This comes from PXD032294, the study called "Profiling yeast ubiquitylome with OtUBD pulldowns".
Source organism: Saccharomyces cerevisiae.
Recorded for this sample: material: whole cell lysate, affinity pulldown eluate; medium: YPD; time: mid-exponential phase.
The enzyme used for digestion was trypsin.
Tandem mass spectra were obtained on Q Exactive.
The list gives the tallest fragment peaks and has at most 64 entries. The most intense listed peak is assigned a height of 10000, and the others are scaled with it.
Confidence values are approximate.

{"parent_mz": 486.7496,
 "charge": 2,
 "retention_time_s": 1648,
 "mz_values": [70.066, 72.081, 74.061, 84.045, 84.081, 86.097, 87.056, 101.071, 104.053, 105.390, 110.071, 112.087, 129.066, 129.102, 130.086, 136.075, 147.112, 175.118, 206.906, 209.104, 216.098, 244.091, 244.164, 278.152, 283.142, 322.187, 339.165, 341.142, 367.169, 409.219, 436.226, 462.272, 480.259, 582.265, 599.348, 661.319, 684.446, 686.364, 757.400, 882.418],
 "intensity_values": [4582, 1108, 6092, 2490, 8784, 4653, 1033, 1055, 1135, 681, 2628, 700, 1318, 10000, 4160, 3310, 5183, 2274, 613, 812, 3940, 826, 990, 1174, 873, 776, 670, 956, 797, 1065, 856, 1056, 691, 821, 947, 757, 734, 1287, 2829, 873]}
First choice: TNASHAIMK (0.99)
Modified residues: none
Molecular formula: C40H69N13O13S
Error: -1.2 ppm
Explained intensity: 69%
Backbone bonds with an ion: 7 of 8
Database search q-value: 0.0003
Source protein: U3 small nucleolar RNA-associated protein 20 (UTP20, P35194)
Protein positions: 1365-1373
Organism: Saccharomyces cerevisiae
Observed mass: 971.485 Da
Ion assignments:
74.061 a1
84.081 K-17 immonium
86.097 L/I immonium
87.056 N immonium
104.053 M immonium
110.071 H immonium
129.102 y1-18
130.086 y1-17
147.112 y1
209.104 int(HA)
216.098 b2
278.152 y2
322.187 int(HAI)
367.169 int(ASHA)
409.219 int(SHAI)
436.226 y8^2
462.272 y4
582.265 b6
686.364 y6
757.400 y7